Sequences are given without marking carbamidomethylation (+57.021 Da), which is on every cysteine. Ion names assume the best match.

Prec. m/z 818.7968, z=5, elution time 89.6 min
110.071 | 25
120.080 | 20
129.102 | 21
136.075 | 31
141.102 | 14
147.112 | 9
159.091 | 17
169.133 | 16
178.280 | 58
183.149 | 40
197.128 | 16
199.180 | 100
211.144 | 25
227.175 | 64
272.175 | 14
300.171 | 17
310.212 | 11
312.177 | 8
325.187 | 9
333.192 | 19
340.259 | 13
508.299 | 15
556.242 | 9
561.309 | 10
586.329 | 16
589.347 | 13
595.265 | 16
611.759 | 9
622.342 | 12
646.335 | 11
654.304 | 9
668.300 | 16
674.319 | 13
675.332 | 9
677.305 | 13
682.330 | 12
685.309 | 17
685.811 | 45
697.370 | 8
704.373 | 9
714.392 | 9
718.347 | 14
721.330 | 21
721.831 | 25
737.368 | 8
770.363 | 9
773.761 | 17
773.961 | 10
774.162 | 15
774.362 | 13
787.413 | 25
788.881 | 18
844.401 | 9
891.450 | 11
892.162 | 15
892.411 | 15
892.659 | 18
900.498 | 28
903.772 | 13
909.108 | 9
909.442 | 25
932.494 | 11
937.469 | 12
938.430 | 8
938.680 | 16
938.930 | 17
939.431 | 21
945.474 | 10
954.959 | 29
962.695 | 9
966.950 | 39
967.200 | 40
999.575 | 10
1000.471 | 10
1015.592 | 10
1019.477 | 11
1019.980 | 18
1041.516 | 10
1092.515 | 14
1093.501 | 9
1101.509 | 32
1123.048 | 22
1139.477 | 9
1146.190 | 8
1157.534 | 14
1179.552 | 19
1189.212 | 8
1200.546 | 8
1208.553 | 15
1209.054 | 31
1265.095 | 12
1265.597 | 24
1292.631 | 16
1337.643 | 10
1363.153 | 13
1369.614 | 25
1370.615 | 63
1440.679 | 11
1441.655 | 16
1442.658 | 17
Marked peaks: 147.112 = y(1)+ +K, 333.192 = y(2)+ +W, 589.347 = y(4)+ +KQ, 704.373 = y(5)+ +D, 1092.515 = y(8)+ +CLD, 1179.552 = y(9)+ +S, 1292.631 = y(10)+ +L, 788.881 = y(12)++ +HF, 954.959 = y(15)++ +GFQ, 1019.477 = y(16)++ +E, 1208.553 = y(19)++ +SQY, 1265.095 = y(20)++ +L, 1363.153 = y(22)++ +PV, 909.108 = y(22)+++, 227.175 = b(2)+ +LI, 340.259 = b(3)+ +L, 945.474 = b(16)++, 129.102 = y(1)-H2O+, 844.401 = y(13)-NH3++, 891.450 = b(7)-H2O+, 674.319 = b(11)-H2O++, 199.180 = a(2)+, 310.212 = PVL internal, 110.071 = H immonium, 120.080 = F immonium, 136.075 = Y immonium, 159.091 = W immonium, 909.442 = y(22)+++ isotope, 1019.980 = y(16)++ isotope, 1209.054 = y(19)++ isotope, 1265.597 = y(20)++ isotope
Peptide call: LILWMDHMTSHPVLSQYEGFQHFLSCLDDKQWK
Confidence: 0.99
Runners-up: n/a
Modifications: only the fixed ones; Elemental formula: C187H273N47O51S3; Calculated mass: 4088.9376 Da; Precursor error: +2.5 ppm; Intensity explained: 36%; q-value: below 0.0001; Protein match: Sorting nexin-33 (SNX33, Q8WV41); Position in protein: 310-342; Protein's organism: Homo sapiens; Observed mass: 4088.948 Da; Order not fixed by the main ion series: W4-H11, P12-V13, S15-Q16, G19-Q21, H22-F23, C26-D28, K30-Q31

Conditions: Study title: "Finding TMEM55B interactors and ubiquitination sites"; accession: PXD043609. The sample material stems from Homo sapiens. The peptides come from proteins digested with trypsin. Which instrument and fragmentation? Orbitrap Fusion Lumos and HCD.